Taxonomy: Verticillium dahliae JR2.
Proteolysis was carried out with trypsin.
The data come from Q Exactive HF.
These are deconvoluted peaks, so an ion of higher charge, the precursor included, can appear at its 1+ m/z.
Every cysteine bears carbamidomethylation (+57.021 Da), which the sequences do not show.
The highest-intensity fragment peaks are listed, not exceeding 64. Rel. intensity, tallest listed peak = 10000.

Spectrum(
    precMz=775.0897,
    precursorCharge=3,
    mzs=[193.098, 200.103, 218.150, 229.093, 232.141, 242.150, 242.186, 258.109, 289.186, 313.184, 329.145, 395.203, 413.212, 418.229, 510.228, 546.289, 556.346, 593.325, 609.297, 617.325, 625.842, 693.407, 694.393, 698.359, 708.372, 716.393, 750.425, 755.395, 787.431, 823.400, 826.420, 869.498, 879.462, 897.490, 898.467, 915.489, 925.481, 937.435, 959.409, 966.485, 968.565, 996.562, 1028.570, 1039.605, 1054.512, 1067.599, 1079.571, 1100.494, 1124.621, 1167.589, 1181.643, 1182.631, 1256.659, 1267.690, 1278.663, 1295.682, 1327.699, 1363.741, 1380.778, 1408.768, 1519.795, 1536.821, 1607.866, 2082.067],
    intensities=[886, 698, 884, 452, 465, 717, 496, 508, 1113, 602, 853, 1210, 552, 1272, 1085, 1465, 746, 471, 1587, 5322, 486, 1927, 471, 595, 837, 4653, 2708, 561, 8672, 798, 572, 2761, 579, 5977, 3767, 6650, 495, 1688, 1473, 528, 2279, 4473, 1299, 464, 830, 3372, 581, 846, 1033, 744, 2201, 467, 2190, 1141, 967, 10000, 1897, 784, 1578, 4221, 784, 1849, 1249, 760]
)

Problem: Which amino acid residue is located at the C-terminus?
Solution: It is lysine (K).

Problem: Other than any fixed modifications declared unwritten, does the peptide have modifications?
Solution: The answer is no.

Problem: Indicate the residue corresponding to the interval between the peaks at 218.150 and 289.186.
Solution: Subtraction gives 71.036, which matches the residue mass of alanine (A) (71.037).

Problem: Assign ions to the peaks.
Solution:
200.103 → internal QA
218.150 → y2+
229.093 → internal GGN
242.150 → internal IQ
242.186 → b2+
258.109 → internal QE
289.186 → y3+
313.184 → internal IQA
329.145 → internal AQE
395.203 → internal GTVH
413.212 → internal GNIQ
418.229 → y4+
546.289 → y5+
556.346 → b6+
617.325 → y6+
693.407 → b7+
716.393 → y7+
750.425 → b8+
787.431 → y8+
869.498 → a9+
897.490 → b9+
898.467 → y9-NH3+
915.489 → y9+
925.481 → y19-NH3++
968.565 → a10+
996.562 → b10+
1028.570 → y10+
1039.605 → a11+
1067.599 → b11+
1124.621 → b12+
1181.643 → b13+
1256.659 → y13+
1267.690 → a14+
1278.663 → b14-NH3+
1295.682 → b14+
1327.699 → y14+
1380.778 → a15+
1408.768 → b15+
1519.795 → b16-NH3+
1536.821 → b16+
1607.866 → b17+
2082.067 → y22+

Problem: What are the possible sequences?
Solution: KLGGTVHGFVAGGNIQAVAQEAAK - 99%

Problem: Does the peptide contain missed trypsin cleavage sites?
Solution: It contains 1, located after K1.

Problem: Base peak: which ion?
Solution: Ion b14+ is the peak at m/z 1295.682: the first 14 residues (KLGGTVHGFVAGGN), charge 1+.

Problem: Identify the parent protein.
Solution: Probable electron transfer flavoprotein subunit alpha (VDGE_09044, A0A444S5G3), residues 59 to 82; it is shared, with other genes numbering 1.

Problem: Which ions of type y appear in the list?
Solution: y2, y3, y4, y5, y6, y7, y8, y9, y10, y13, y14 and y22.